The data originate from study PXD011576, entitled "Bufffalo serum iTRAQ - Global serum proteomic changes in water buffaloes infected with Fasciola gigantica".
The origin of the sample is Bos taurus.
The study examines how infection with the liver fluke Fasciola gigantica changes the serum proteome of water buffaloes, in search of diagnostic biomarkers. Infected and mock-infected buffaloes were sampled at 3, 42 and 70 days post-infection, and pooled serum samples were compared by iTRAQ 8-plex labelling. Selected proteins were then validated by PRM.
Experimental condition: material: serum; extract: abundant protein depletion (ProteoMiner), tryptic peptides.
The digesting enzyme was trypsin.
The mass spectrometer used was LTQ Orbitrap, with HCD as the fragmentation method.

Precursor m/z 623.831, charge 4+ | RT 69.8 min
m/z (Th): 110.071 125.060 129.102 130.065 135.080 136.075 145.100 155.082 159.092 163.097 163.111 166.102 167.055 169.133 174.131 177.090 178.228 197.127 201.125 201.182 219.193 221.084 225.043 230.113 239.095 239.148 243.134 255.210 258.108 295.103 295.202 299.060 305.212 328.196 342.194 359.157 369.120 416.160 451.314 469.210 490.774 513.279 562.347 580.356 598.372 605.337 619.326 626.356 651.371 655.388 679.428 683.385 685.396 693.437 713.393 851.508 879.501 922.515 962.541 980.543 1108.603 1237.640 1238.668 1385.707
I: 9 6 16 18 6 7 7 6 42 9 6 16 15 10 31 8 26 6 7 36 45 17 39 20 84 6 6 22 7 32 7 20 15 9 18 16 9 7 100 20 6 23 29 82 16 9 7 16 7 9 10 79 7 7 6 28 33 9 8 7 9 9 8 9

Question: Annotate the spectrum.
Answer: y1 = 451.314, y2 = 580.356, y3 = 693.437, y5 = 922.515, b4 = 513.279, b5 = 626.356, b6 = 683.385, b6++ = 342.194, b8 = 879.501, b9 = 980.543, b9++ = 490.774, b10 = 1108.603, b11 = 1237.640, b11++ = 619.326, y2-H2O = 562.347, b2-NH3 = 239.148, b9-H2O = 962.541, a8 = 851.508, internal PV-CO = 169.133, internal PV = 197.127, internal TQ = 230.113, internal LE = 243.134, internal EQ = 258.108, immonium W = 159.092, cleaved tag = 305.212

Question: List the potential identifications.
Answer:
1. VREQLGPVTQEFWDNLEK[iTRAQ8plex]	99%

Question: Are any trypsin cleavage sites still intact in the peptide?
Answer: The count is 1, after R2.

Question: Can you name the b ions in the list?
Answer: b4, b5, b6, b8, b9, b10 and b11.

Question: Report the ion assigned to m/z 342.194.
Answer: Assignment for m/z 342.194: b6++, i.e. the first 6 residues (VREQLG), charge 2+.